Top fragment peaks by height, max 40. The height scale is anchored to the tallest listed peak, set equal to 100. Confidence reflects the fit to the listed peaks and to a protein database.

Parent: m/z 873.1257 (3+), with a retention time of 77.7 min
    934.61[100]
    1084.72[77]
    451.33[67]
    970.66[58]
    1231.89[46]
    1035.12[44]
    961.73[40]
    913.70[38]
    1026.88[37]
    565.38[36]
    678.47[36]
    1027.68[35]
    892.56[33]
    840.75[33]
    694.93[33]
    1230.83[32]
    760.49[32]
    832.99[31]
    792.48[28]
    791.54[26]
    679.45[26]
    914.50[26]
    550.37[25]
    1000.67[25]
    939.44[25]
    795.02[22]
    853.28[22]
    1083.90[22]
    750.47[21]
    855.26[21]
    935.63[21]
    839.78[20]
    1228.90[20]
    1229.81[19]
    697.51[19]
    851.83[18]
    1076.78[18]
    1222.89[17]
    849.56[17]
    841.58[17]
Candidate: [TMTpro]-YEVQDFQENMHTLLNK[TMTpro]
Confidence: very likely
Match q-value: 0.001 | Protein's organism: Homo sapiens | Measured neutral mass: 2616.355 Da | Order not shown by the fragments: Y1-V3, Q4-D5, F6-M10
Ions assigned: y1 (451.33), y2 (565.38), y3 (678.47), y4 (791.54), y5 (892.56), y11^2 (839.78), y13^2 (961.73), b5 (939.44), b10^2 (795.02), b12^2 (913.70), b13^2 (970.66), b14^2 (1026.88), b15^2 (1083.90)

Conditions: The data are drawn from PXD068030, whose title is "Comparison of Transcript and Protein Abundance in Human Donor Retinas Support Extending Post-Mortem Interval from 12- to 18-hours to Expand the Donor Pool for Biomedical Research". Sample origin: Homo sapiens. Sample conditions: material: retina (macular punch inferior to fovea); mixed in multiplex: post-mortem interval 12 h and 18 h, 7 donors; fraction: high pH fraction 30% acetonitrile. Proteins were subjected to digestion with trypsin. Fragment spectra were generated by CID and measured on Orbitrap Eclipse. Low-resolution MS/MS; allow 0.5 m/z on fragment masses.